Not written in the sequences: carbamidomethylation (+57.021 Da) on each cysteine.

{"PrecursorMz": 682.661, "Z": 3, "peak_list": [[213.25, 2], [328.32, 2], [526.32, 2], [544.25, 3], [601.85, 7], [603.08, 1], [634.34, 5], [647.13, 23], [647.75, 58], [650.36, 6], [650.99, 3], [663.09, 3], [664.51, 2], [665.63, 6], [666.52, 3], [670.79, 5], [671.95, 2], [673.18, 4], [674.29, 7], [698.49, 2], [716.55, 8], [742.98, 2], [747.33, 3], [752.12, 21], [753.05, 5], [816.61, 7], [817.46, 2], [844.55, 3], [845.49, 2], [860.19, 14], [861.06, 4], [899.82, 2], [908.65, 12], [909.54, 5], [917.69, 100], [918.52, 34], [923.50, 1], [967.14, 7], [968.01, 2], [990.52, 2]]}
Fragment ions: 634.34 y5 | 747.33 y6 | 990.52 y8 | 601.85 y10^2+ | 752.12 y13^2+ | 860.19 y15^2+ | 917.69 y16^2+ | 967.14 y17^2+ | 213.25 b2 | 328.32 b3 | 544.25 b5 | 844.55 b8 | 650.36 b12^2+ | 742.98 y13-18^2+ | 908.65 y16-18^2+ | 845.49 b8 13C
Proposed peptides:
  IVDSEATKPDGWLEDENK (confidence 99%)
Modifications: none; Chemical formula: C88H136N22O34; Explained intensity: 50%; Bond coverage: 8 of 17; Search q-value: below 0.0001

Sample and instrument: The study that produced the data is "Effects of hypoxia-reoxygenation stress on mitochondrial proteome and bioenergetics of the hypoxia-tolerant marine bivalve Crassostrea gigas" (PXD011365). Species sampled: Magallana gigas. Sample details: material: gill mitochondria; extract: phosphoprotein-enriched mitochondrial proteins. Digestion was done with trypsin. Fragment masses are of low resolution, good to about 0.5 m/z.